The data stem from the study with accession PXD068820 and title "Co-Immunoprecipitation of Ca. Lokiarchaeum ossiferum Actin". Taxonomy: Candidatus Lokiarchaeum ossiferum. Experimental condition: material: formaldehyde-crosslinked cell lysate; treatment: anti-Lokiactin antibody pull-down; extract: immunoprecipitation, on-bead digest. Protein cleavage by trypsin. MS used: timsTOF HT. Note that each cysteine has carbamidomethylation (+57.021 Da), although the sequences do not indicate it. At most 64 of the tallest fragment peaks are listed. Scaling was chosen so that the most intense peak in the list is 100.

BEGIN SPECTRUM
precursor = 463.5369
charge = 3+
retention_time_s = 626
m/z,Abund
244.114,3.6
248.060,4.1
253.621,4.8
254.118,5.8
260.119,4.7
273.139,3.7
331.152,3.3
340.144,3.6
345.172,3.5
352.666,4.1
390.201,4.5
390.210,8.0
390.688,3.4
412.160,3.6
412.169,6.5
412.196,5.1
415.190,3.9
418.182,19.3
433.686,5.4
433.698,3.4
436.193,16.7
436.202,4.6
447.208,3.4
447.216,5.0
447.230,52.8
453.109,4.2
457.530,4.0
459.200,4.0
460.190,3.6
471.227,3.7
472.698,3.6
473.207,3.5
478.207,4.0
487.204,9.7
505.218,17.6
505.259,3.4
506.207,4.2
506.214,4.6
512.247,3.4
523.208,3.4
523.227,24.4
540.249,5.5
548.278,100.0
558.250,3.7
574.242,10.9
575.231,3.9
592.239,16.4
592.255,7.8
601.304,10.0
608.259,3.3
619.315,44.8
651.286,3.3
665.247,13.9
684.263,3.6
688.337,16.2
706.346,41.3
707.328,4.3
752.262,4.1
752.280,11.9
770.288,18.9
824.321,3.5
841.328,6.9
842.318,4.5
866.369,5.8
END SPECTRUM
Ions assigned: [(390.21, "y3 +TNR"), (447.23, "y4 +G"), (548.28, "y5 +T"), (619.32, "y6 +A"), (706.35, "y7 +S"), (866.37, "y8 +C"), (436.19, "b5"), (523.23, "b6 +S"), (770.29, "b8 +CS"), (841.33, "b9 +A"), (601.30, "y6-18"), (688.34, "y7-18"), (331.15, "b4-18"), (418.18, "b5-18"), (505.22, "b6-18"), (665.25, "b7-18"), (752.28, "b8-18"), (412.16, "b9-18^2"), (457.53, "precursor-18^3")]
Candidates, best first:
1. HGGPSSCSATGTNR	0.99
Modifications: only the fixed ones; Precursor error: -0.7 ppm; Explained intensity: 66%; Bond coverage: 7 of 13; Protein's organism: Achromobacter lyticus; Neutral mass: 1387.589 Da